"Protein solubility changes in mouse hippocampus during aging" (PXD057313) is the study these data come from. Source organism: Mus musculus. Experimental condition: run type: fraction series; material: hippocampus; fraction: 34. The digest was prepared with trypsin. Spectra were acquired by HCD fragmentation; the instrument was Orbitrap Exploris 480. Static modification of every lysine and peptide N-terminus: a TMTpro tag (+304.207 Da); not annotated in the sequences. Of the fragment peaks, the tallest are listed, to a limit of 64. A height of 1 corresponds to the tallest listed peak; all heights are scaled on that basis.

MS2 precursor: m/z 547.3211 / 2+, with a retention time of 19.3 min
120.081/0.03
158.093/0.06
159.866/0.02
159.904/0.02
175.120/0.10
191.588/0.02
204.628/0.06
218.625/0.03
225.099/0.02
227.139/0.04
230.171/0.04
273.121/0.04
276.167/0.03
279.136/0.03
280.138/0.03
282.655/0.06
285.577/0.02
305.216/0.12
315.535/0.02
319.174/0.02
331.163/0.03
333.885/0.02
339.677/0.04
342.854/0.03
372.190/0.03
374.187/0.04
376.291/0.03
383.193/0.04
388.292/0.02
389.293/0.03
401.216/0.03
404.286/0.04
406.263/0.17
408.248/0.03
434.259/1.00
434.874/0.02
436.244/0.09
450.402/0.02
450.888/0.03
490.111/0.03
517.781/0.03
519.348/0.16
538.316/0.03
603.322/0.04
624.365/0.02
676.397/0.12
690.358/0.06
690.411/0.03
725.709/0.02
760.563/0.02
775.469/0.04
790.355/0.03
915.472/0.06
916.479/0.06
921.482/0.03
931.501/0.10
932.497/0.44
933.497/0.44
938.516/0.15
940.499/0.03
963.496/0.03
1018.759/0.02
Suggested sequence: VSGQVGSR
Confidence in the match: 90%
Mods: only the fixed ones; Formula: C39[13C]7H81N13[15N]2O15; Bond coverage: 5 of 7; From protein: E3 ubiquitin-protein ligase MIB1 (Mib1, Q80SY4); Protein positions: 797-804; Precursor neutral mass: 1092.628 Da; Stretches of unproven order: G3-Q4, G6-S7
Assignments:
676.397 → b4
305.216 → intact tag
175.120 → y1
690.358 → y7
158.093 → y1-NH3
404.286 → b1
775.469 → b5
603.322 → y6
401.216 → y4-NH3
376.291 → a1
538.316 → prec-H2O++
319.174 → y3